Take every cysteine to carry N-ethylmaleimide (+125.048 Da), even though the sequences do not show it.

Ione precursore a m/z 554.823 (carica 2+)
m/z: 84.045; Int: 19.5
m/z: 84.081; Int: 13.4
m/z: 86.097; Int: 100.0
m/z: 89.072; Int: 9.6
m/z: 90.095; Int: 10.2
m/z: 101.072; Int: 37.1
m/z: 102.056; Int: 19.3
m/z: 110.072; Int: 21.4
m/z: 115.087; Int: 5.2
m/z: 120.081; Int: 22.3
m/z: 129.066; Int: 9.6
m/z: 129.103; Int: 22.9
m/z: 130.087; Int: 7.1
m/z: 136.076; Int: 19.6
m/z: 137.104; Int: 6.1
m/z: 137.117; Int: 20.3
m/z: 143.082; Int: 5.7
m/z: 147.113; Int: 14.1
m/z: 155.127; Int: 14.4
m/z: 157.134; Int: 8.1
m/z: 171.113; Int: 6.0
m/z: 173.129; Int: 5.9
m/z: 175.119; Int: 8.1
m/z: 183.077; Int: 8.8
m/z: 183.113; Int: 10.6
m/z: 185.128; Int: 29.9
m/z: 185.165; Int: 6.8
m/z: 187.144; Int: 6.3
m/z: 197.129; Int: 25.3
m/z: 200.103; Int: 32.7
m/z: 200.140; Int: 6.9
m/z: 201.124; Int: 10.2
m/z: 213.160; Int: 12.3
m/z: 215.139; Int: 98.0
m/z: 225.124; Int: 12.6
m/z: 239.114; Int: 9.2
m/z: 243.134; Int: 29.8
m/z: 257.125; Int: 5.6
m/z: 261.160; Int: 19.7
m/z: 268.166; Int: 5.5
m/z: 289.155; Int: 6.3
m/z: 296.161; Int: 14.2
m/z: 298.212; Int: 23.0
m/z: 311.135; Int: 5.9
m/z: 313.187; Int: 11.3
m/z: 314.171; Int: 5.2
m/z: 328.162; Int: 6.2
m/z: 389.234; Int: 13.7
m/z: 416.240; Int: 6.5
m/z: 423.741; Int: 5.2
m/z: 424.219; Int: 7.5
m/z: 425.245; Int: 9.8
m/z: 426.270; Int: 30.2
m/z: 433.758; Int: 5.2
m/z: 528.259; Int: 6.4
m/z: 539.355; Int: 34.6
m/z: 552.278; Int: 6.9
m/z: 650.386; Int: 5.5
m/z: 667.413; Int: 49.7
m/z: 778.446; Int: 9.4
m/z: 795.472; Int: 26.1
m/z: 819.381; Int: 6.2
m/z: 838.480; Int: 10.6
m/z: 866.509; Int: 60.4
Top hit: EIAQQLQLR[+10.0083]
Chance of being right: 0.99
Competing matches: -
PTMs: a heavy SILAC label on R9 | Theoretical neutral mass: 1107.6276 Da | Protein match: procollagen-proline 4-dioxygenase (PH4alphaEFB, Q9VA69) | Organism: Drosophila melanogaster | Neutral mass: 1107.631 Da | Order not shown by the fragments: E1-I2
Identified fragments: 86.097 L/I immonium; 215.139 a2+; 866.509 y7+; 667.413 y5+; 101.072 Q immonium; 539.355 y4+; 200.103 int AQ; 426.270 y3+; 185.128 y1+; 243.134 b2+; 795.472 y6+; 298.212 y2+; 84.045 E-H2O immonium; 102.056 a1+; 296.161 b3-H2O+; 225.124 b2-H2O+; 313.187 int IAQ; 425.245 y7-NH3++; 778.446 y6-NH3+; 424.219 b4-H2O+; 552.278 b5-H2O+; 328.162 int AQQ; 257.125 int QQ; 650.386 y5-NH3+; 433.758 y7++; 314.171 b3+

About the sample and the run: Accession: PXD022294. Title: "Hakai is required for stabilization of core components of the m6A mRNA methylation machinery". The sample is from Drosophila melanogaster. Sample details: strain: S2R+; material: cells; silac mix: Hakai knockdown (heavy) vs lacZ control knockdown (light), forward. The digestion used trypsin. Note that the data were acquired on Q Exactive Plus with HCD fragmentation.